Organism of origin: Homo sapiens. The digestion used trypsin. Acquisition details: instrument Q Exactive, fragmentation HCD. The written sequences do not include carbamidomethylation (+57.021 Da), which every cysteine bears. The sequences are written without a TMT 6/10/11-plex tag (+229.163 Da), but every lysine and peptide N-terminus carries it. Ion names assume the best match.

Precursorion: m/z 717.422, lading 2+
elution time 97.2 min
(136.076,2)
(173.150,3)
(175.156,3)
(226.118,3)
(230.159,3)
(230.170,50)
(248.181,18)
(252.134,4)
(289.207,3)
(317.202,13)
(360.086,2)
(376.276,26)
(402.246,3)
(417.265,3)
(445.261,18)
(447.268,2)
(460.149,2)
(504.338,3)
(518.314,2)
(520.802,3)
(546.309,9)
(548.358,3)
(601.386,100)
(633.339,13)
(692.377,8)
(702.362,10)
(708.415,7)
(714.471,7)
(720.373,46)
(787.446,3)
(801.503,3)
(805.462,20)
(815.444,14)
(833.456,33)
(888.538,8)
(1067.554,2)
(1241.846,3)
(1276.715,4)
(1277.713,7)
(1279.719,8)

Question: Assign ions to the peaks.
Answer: y1 (376.276), y2 (504.338), y3 (601.386), y4 (714.471), y5 (801.503), y6 (888.538), b1 (317.202), b2 (445.261), b3 (546.309), b4 (633.339), b5 (720.373), b6 (833.456), b5-18 (702.362), b6-18 (815.444), a1 (289.207), a2 (417.265), a3 (518.314), a5 (692.377), a6 (805.462), prec-18(2+) (708.415), PQ internal (226.118), tag ion (230.170)

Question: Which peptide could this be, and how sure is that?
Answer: SQTSSIPQK
Estimated confidence: 99%

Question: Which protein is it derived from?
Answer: Ubiquitin-associated protein 2-like (UBAP2L, Q14157), residues 1063 to 1071.

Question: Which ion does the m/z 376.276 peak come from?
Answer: m/z 376.276 corresponds to y1, i.e. the last residue (K), charge 1+.